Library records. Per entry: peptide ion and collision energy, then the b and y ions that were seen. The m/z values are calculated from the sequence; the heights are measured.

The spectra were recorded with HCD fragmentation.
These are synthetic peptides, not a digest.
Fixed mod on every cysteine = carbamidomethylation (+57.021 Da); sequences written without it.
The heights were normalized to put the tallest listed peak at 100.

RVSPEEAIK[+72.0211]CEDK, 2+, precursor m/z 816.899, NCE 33
882.468,100 b8 | 1082.584,72 b9 | 262.140,58 y2 | 769.384,53 b7 | 147.113,46 y1
698.347,43 b6 | 569.304,20 b5 | 343.209,19 b3 | 391.182,11 y3 | 256.177,6 b2

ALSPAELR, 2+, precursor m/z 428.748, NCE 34
672.367,100 y6 | 585.336,88 y5 | 293.171,74 y5++ | 488.283,59 y4 | 185.128,47 b2
288.203,44 y2 | 175.119,25 y1 | 417.246,23 y3 | 272.160,6 b3 | 336.687,4 y6++
785.452,2 y7

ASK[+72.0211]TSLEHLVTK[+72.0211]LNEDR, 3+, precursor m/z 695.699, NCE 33
947.479,100 y7 | 1046.548,90 y8 | 175.119,70 y1 | 863.952,59 y14++ | 1159.632,45 y9
646.315,36 y5 | 648.849,33 y10++ | 533.231,31 y4 | 846.432,26 y6 | 813.428,25 y13++
1296.691,22 y10 | 964.010,19 y15++ | 159.076,15 b2 | 1007.526,15 y16++ | 290.146,15 y2
580.320,12 y9++ | 713.370,9 y11++ | 1039.542,9 b9 | 419.188,8 y3 | 769.912,8 y12++
474.243,6 y7++

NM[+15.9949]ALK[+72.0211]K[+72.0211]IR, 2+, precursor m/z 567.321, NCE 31
872.556,100 y6 | 262.086,75 b2 | 688.435,73 y4 | 801.519,67 y5 | 488.319,45 y3
175.119,41 y1 | 333.123,40 b3 | 288.203,15 y2 | 446.207,7 b4 | 401.263,3 y5++
510.300,3 y7++ | 846.439,2 b6 | 344.721,2 y4++ | 646.323,2 b5 | 1019.592,1 y7

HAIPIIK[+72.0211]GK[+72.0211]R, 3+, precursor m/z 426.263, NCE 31
432.257,100 y3 | 632.373,87 y4 | 322.187,78 b3 | 532.324,58 b5 | 175.119,46 y1
745.457,39 y5 | 209.103,33 b2 | 419.240,21 b4 | 316.690,15 y4++ | 645.408,13 b6
210.124,11 b4++ | 373.232,9 y5++ | 375.235,4 y2 | 534.842,1 y8++ | 216.632,1 y3++
551.835,1 b9++ | 423.266,1 b7++ | 478.300,1 y7++ | 451.777,1 b8++ | 845.524,1 b7

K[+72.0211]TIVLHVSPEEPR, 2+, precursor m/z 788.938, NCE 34
175.119,100 y1 | 272.172,42 y2 | 950.469,26 y8 | 714.342,24 y6 | 1063.553,24 y9
302.171,22 b2 | 532.280,20 y9++ | 415.255,16 b3 | 813.410,16 y7 | 514.324,11 b4

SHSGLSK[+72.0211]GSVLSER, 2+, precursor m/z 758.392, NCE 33
1291.685,100 y12 | 225.098,85 b2 | 1204.653,46 y11 | 1034.548,43 y9 | 747.400,25 y7
312.130,17 b3 | 947.516,16 y8 | 714.876,15 y13++ | 175.119,13 y1 | 482.236,11 b5
1147.632,9 y10 | 369.152,7 b4 | 391.194,6 y3 | 690.378,5 y6 | 504.278,4 y4
769.384,3 b7 | 603.346,3 y5 | 569.268,2 b6 | 304.162,2 y2 | 1125.590,2 b11
1012.506,1 b10